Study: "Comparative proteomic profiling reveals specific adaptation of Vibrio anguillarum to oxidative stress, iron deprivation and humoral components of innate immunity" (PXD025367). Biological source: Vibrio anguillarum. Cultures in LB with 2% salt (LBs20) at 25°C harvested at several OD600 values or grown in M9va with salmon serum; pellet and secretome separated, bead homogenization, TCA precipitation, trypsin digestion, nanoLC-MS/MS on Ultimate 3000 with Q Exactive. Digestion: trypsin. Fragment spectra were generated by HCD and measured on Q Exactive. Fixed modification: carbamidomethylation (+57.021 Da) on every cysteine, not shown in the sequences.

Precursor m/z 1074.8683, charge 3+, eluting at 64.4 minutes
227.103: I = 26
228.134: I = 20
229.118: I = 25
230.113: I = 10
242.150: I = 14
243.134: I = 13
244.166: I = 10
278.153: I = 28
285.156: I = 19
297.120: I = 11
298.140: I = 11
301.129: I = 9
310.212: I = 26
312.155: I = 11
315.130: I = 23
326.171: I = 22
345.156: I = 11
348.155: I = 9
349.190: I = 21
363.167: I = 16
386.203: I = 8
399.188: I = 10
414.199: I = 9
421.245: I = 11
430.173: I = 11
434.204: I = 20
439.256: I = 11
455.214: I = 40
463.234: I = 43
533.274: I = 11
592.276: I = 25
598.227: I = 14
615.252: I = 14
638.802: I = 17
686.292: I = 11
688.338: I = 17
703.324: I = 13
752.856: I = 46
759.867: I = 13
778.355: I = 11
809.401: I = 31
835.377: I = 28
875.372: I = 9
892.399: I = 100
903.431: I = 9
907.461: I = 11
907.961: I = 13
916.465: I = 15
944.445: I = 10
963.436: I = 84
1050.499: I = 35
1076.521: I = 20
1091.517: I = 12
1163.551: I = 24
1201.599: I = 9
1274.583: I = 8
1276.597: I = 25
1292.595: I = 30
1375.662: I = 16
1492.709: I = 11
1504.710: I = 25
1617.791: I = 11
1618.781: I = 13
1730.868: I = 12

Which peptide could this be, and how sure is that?
- VNAEFADRFPEVELLTVESIAGGWENAMK: 99%

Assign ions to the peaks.
227.103: internal PE
229.118: internal EV
242.150: internal IAG
243.134: internal EL
278.153: y2
285.156: b3
297.120: internal NAE-H2O
301.129: internal GGW
315.130: internal NAE
326.171: internal PEV
348.155: internal AEF
349.190: y3
386.203: a4
414.199: b4
430.173: internal WEN
455.214: internal PEVE
463.234: y4
592.276: y5
638.802: b11^2
688.338: b12^2
752.856: b13^2
778.355: y6
809.401: b14^2
835.377: y7
875.372: y8-NH3
892.399: y8
903.431: b8
907.461: b16-H2O^2
907.961: b16-H2O^2 M+1
916.465: b16^2
963.436: y9
1050.499: b9
1076.521: y10
1163.551: y11
1274.583: y12-H2O
1276.597: b11
1292.595: y12
1375.662: b12
1492.709: y14
1504.710: b13
1617.791: b14
1730.868: b15